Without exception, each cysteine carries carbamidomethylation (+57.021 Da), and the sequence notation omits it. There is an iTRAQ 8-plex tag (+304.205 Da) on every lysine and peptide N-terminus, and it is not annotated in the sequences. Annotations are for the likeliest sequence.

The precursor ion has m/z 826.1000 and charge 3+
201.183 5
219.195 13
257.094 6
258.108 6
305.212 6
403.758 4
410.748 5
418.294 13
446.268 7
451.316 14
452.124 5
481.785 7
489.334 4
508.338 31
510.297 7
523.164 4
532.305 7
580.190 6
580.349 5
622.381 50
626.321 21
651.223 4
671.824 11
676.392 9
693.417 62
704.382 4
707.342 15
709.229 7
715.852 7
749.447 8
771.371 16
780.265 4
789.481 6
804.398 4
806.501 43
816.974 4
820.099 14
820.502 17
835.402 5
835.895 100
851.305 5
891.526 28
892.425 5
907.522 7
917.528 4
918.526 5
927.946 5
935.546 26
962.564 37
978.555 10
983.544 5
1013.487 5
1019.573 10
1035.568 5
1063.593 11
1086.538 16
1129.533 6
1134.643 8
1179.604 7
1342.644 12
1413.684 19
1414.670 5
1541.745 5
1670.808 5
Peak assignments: 258.11: int QE | 305.21: cleaved tag | 403.76: y5++ | 418.29: b1+ | 451.32: y1+ | 452.12: int AGCM[Dioxidation] | 489.33: b2+ | 508.34: y2+ | 523.16: int CM[Dioxidation]AQ | 532.31: y7++ | 622.38: y3+ | 676.39: y4-NH3+ | 693.42: y4+ | 749.45: b4+ | 789.48: y5-NH3+ | 806.50: y5+ | 820.10: precursor-H2O+++ | 820.50: b5+ | 891.53: b6+ | 917.53: y6-H2O+ | 918.53: y6-NH3+ | 935.55: y6+ | 962.56: b7+ | 1019.57: b8+ | 1063.59: y7+ | 1134.64: y8+ | 1179.60: b9+ | 1342.64: b10+ | 1413.68: b11+ | 1541.75: b12+ | 1670.81: b13+
Sequence: LAM[Oxidation]LAAAGCM[Dioxidation]AQELANGK
Assignment confidence: 90%
Mods: oxidation on M3 and dioxidation on M10
Formula: C89[13C]14H178N28[15N]2O33S3
Theoretical neutral mass: 2475.2745 Da
Mass error: +1.5 ppm
Explained intensity: 59%
Bond coverage: 16 of 17
Taxon: Phaeodactylum tricornutum
Order not fixed by the main ion series: M3-L4

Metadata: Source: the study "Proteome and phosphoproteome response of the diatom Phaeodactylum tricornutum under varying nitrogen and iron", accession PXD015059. Origin (species): Phaeodactylum tricornutum. Experimental condition: material: cells. Digest: trypsin. Recorded on LTQ Orbitrap Velos.